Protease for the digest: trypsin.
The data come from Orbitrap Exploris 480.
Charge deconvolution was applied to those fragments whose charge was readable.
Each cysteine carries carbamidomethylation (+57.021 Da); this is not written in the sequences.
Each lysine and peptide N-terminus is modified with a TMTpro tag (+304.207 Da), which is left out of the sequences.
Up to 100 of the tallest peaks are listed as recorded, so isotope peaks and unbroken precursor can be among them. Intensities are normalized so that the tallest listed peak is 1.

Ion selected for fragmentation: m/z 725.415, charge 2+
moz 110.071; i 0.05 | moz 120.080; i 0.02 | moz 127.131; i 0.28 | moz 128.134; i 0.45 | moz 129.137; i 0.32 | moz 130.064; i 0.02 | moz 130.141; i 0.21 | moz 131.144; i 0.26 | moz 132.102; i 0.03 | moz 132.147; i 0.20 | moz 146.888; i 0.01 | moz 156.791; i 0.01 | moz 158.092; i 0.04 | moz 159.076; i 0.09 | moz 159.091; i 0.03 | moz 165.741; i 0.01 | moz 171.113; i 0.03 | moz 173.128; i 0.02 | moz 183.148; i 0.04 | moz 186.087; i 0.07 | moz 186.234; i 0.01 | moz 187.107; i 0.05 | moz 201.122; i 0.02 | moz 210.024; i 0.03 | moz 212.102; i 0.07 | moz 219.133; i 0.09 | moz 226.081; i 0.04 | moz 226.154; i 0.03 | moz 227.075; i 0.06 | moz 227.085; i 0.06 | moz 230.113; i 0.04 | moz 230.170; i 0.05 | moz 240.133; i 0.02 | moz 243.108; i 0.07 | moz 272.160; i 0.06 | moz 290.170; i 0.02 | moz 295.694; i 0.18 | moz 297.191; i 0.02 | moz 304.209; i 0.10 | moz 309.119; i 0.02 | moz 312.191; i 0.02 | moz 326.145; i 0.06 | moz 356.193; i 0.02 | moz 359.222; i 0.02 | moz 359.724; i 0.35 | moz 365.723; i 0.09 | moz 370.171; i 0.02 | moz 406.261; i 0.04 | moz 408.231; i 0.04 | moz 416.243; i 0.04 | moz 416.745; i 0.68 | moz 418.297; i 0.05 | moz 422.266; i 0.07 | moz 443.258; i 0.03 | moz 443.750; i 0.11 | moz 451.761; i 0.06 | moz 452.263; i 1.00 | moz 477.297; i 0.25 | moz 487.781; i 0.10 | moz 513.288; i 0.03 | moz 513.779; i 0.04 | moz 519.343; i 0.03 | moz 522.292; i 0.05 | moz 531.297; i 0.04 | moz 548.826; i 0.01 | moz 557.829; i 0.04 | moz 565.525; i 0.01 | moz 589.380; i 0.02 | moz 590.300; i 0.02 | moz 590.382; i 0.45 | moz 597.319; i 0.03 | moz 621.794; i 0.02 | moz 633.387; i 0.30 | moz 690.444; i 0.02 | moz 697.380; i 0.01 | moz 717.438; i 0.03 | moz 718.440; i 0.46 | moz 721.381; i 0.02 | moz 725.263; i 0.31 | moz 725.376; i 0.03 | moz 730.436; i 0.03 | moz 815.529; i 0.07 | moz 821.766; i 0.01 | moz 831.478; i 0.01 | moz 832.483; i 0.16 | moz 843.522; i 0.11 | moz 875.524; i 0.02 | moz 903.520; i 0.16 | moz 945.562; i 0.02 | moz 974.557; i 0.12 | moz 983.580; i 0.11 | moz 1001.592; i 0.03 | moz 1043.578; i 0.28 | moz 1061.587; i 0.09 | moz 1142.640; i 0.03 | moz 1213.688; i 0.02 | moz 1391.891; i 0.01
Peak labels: y2 +SL at 219.133 | y3 +A at 290.170 | b1 +T at 406.261 | b2 +A at 477.297 | b3 +L at 590.382 | b4 +Q at 718.440 | b5 +N at 832.483 | b6 +A at 903.520 | b7 +A at 974.557 | b8 +S at 1061.587 | y2-H2O at 201.122 | y3-H2O at 272.160 | b8-H2O at 1043.578 | b9-H2O at 1142.640 | b10-H2O at 1213.688 | a4 at 690.444 | a6 at 875.524 | int AAS-H2O at 212.102 | int AAS at 230.113 | int LQN at 356.193 | reporter at 127.131 | reporter at 128.134 | reporter at 129.137 | reporter at 130.141 | reporter at 131.144 | reporter at 132.147
Rank 1: TALQNAASVASL (99%)
Molecular formula: C56[13C]7H109N15[15N]2O21
Theoretical neutral mass: 1448.8159 Da
Cleavages seen: 10 of 11
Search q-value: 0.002
Peptide ends: one end was not made by the enzyme